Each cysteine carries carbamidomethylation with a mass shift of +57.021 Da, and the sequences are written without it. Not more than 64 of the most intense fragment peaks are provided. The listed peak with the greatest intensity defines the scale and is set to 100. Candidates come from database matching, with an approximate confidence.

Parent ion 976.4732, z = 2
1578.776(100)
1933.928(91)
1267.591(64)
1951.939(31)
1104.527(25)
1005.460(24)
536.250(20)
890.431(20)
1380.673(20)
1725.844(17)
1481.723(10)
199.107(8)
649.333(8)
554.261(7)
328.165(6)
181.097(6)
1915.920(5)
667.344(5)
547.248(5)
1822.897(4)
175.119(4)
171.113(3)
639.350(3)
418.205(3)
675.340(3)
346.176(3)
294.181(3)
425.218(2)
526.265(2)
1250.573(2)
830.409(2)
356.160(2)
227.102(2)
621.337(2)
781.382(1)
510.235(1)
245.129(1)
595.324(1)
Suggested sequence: EPFPTIYVDSQKENER (almost certain, 99%)
Chemical formula: C86H130N22O30
Monoisotopic mass: 1950.9323 Da
Error: -0.2 ppm
Intensity explained: 70%
Cleavages seen: 13 of 15
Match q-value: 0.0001
Observed mass: 1950.932 Da
Peak annotations: 1578.78 (y13), 1267.59 (y10), 1951.94 (precursor), 1104.53 (y9), 1005.46 (y8), 890.43 (y7), 1380.67 (y11), 1725.84 (y14), 1481.72 (y12), 199.11 (a2), 554.26 (b5-H2O), 667.34 (b6-H2O), 547.25 (y4), 1822.90 (y15), 175.12 (y1), 418.21 (y3), 675.34 (y5), 346.18 (a3), 1250.57 (y10-NH3), 830.41 (b7-H2O), 356.16 (b3-H2O), 227.10 (b2), 781.38 (y13-NH3²⁺), 245.13 (internal-PF)

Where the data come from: Taxon: Mus musculus. Sample details: material: RNA pull-down eluate from differentiated neuronal cell lysate; extract: desthiobiotinylated RNA affinity purification. The protease used was trypsin. Tandem mass spectra were obtained on Q Exactive HF. Processing: isotope clusters collapsed and converted to charge 1; other peaks left as measured.